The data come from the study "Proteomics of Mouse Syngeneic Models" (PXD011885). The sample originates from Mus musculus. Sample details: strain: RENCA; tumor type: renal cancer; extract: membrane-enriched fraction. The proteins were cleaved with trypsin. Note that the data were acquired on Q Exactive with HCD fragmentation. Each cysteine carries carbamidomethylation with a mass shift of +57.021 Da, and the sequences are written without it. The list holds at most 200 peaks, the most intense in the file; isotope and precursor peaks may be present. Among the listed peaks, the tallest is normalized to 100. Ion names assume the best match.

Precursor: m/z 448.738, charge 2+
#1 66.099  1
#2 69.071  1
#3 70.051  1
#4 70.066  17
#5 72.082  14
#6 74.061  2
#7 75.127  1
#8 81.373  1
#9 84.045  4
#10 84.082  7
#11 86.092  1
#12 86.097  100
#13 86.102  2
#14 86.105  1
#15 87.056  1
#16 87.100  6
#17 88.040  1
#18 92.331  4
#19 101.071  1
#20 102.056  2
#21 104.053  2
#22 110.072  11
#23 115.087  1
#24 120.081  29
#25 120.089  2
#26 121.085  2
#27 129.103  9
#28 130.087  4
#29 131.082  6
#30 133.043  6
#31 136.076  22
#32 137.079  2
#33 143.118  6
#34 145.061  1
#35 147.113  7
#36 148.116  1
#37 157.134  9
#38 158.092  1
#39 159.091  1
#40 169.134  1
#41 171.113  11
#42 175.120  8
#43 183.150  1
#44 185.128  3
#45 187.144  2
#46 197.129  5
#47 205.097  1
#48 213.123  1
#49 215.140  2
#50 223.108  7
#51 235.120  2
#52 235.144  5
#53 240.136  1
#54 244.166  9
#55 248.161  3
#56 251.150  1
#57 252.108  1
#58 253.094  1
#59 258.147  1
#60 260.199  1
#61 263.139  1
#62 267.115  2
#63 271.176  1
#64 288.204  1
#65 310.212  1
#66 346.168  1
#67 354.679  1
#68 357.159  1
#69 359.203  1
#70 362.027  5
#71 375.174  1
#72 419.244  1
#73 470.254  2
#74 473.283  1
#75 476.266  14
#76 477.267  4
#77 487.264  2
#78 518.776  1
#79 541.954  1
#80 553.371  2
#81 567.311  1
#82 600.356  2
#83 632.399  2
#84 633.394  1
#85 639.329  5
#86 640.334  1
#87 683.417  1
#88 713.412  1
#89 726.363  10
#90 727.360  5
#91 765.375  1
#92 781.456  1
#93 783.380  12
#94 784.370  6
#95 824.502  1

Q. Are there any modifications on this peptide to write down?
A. None to report.

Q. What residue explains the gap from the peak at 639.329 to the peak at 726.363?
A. With a residue mass of 87.032, serine (S) matches the gap of 87.034.

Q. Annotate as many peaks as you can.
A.
175.120  y1
288.204  y2
419.244  y3
476.266  y4
639.329  y5
726.363  y6
783.380  y7
171.113  b2
258.147  b3
158.092  y1-NH3
271.176  y2-NH3
354.679  y6-H2O++
765.375  y7-H2O
240.136  b3-H2O
143.118  a2
145.061  GS internal
86.097  L/I immonium
104.053  M immonium
136.076  Y immonium
137.079  Y immonium M+1
477.267  y4 M+1
640.334  y5 M+1
727.360  y6 M+1

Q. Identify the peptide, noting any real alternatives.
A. LGSYGMIR, firm, 99%

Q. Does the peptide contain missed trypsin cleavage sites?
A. Missed sites: 0.

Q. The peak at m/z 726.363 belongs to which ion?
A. m/z 726.363 is y6: the last 6 residues (SYGMIR), charge 1+.